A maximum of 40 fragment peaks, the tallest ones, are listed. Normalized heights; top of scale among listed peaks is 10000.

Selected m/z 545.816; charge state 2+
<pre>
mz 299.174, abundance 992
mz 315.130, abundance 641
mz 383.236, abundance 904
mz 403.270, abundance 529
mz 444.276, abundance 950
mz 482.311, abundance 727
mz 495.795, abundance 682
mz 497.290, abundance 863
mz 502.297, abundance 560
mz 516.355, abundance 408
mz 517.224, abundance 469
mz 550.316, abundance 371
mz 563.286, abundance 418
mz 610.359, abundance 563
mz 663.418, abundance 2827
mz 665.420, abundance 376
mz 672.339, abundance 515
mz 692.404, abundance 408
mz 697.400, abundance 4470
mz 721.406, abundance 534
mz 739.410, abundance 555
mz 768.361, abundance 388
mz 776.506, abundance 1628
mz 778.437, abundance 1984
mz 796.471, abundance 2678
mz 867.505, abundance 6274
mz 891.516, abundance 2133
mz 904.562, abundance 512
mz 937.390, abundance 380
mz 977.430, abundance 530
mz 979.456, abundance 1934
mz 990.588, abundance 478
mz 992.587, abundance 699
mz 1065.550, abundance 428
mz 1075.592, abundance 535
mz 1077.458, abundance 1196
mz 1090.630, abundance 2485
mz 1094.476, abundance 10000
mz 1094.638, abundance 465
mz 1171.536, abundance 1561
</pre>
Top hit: DAQIFIQKK (uncertain) / DAQLFIQKK (uncertain)
Mass alone cannot separate the I and L versions.
Fragment annotation (top candidate): y5 = 663.418, parent = 1090.630, y6 = 776.506, y7-NH3^2 = 444.276, b3 = 315.130, y3 = 403.270, y7 = 904.562, y4 = 516.355

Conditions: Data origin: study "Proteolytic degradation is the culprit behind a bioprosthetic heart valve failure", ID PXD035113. The sample under study is from Homo sapiens. For digestion, trypsin was used. Recorded on maXis.